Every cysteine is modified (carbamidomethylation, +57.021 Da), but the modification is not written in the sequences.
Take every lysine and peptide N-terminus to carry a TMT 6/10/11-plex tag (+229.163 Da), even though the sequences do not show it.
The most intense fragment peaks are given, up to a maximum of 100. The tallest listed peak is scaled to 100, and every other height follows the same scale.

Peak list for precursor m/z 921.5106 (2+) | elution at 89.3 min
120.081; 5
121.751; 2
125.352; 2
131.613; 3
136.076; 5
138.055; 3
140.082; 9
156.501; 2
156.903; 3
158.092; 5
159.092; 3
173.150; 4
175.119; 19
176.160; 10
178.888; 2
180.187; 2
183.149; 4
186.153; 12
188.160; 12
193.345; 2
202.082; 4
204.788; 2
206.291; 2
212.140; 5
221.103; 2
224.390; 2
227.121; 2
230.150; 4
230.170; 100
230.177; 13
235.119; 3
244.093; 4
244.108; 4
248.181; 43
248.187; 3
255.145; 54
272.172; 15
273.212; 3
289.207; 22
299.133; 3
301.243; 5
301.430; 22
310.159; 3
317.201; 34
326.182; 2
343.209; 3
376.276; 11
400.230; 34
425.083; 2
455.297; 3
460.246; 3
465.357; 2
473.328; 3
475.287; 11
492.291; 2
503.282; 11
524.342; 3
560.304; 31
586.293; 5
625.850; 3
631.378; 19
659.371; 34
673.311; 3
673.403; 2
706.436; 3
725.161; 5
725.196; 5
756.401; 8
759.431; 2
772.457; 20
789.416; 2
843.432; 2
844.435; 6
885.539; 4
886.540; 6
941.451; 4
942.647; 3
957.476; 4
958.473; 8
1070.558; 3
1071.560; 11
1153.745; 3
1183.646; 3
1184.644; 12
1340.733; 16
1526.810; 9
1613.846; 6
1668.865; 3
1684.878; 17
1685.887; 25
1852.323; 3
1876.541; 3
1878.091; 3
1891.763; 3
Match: SWGVLLNSGIGEGAPR
Assignment confidence: firm
Modified residues: only the fixed ones
Share of listed intensity explained: 53%
Bonds covered: 13 of 15
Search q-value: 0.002
Source protein: Glutamate receptor ionotropic, NMDA 1 (Grin1, P35438)
Position in protein: 610-625
Protein's organism: Mus musculus
Precursor neutral mass: 1841.007 Da
Cleavage: one end was not made by the enzyme
Residues whose order the peaks leave open: G9-I10, G11-E12
Identified fragments:
tag ion	230.170
y2-17	255.145
y4	400.230
b4	659.371
b1	317.201
b3	560.304
a1	289.207
b5	772.457
y1	175.119
a4	631.378
y2	272.172
b2	503.282
a2	475.287
y8	756.401
y6	586.293
y1-17	158.092
b6	885.539
int. GEG	244.093
y10	957.476
imm. W	159.092
y12	1183.646
y11	1070.558
y3	343.209
y3-17	326.182
y9	843.432

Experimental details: The sample was obtained from Mus musculus. Protease: trypsin. Spectra from Q Exactive HF, fragmentation method HCD.